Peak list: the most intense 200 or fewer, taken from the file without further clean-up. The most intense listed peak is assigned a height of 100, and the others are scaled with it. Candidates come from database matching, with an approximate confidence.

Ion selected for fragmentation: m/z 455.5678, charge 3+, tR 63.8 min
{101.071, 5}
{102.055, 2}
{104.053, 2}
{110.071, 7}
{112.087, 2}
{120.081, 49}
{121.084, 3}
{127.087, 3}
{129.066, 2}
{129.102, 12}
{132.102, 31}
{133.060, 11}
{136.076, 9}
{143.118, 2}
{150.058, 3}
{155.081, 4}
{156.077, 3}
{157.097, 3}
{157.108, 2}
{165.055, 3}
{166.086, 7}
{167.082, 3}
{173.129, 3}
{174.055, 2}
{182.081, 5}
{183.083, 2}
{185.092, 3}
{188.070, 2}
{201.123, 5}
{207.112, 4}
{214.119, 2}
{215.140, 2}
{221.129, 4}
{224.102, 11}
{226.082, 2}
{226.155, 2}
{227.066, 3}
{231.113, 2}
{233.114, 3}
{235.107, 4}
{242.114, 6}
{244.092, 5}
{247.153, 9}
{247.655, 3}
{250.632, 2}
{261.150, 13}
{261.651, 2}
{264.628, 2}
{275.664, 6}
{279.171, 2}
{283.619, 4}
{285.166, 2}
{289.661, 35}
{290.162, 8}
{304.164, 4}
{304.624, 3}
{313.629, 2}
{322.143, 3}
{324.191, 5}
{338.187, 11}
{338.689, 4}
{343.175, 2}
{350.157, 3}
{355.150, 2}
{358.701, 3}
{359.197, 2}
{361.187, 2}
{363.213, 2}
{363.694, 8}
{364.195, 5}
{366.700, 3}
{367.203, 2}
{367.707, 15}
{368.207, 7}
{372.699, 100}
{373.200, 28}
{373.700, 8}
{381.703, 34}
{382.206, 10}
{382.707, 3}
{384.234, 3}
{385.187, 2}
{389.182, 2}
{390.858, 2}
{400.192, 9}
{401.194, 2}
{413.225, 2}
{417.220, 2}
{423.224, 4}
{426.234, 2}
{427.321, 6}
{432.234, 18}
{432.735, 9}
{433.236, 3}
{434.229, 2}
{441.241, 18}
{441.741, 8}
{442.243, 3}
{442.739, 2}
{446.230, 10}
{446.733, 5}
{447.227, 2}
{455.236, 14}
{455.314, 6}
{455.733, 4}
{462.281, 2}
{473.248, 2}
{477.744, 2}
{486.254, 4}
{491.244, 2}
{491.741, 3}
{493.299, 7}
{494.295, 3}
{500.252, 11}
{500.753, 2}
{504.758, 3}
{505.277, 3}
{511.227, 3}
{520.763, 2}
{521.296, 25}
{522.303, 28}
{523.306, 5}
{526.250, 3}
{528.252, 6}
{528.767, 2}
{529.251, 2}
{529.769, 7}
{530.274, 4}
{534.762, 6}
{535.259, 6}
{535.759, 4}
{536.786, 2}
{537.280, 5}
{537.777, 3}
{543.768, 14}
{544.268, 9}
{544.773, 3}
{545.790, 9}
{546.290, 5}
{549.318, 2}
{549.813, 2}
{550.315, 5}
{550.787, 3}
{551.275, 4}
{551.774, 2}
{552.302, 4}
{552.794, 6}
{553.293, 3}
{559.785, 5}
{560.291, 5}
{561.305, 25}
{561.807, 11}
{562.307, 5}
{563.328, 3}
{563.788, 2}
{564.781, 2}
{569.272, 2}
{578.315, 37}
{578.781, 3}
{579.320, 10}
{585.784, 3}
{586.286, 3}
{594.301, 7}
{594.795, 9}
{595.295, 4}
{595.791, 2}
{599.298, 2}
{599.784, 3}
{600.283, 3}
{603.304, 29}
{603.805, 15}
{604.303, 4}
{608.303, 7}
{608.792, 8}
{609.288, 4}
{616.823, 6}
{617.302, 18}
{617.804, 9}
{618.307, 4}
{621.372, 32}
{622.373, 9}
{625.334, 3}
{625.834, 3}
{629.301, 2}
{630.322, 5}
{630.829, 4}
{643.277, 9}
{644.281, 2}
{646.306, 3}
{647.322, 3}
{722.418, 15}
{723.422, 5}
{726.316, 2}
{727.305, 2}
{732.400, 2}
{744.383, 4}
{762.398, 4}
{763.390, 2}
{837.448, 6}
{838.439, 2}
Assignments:
132.102 → y1
279.171 → y2
522.303 → y4
621.372 → y5
722.418 → y6
837.448 → y7
561.305 → y9^2
625.334 → y10^2
244.092 → b2
400.192 → b3
528.252 → b4
264.628 → b4^2
643.277 → b5
322.143 → b5^2
500.252 → b8^2
543.768 → b9^2
617.302 → b10^2
505.277 → y4-17
552.302 → y9-18^2
552.794 → y9-17^2
616.823 → y10-17^2
226.082 → b2-18
227.066 → b2-17
511.227 → b4-17
313.629 → b5-17^2
726.316 → b6-18
727.305 → b6-17
491.244 → b8-18^2
491.741 → b8-17^2
534.762 → b9-18^2
608.303 → b10-18^2
608.792 → b10-17^2
413.225 → int(QRQ)
101.071 → Q immonium
112.087 → R-17 immonium
120.081 → F immonium
121.084 → F immonium iso1
401.194 → b3 iso1
500.753 → b8^2 iso1
523.306 → y4 iso1
529.251 → b4 iso1
535.259 → b9-18^2 iso1
535.759 → b9-18^2 iso2
544.268 → b9^2 iso1
544.773 → b9^2 iso2
553.293 → y9-17^2 iso1
561.807 → y9^2 iso1
562.307 → y9^2 iso2
609.288 → b10-17^2 iso1
617.804 → b10^2 iso1
618.307 → b10^2 iso2
622.373 → y5 iso1
625.834 → y10^2 iso1
644.281 → b5 iso1
723.422 → y6 iso1
Peptide candidates:
1) DQRQDTVRSFL (99%)
Formula: C57H93N19O20
Share of listed intensity explained: 32%
Bond coverage: 10 of 10
Protein match: Tubulin-folding cofactor B (TBCB, Q99426)
Residues: 115-125
Taxon: Homo sapiens

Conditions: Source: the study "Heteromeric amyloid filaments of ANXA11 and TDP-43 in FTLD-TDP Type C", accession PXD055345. Sampled organism(s): Homo sapiens. The sample: material: prefrontal cortex, sarkosyl-insoluble filament extract; clinical group: FTLD-TDP type C; extract: sarkosyl-insoluble, chymotrypsin digest; fraction: 2. The enzyme used for digestion was chymotrypsin. Measured on Q Exactive Plus (HCD).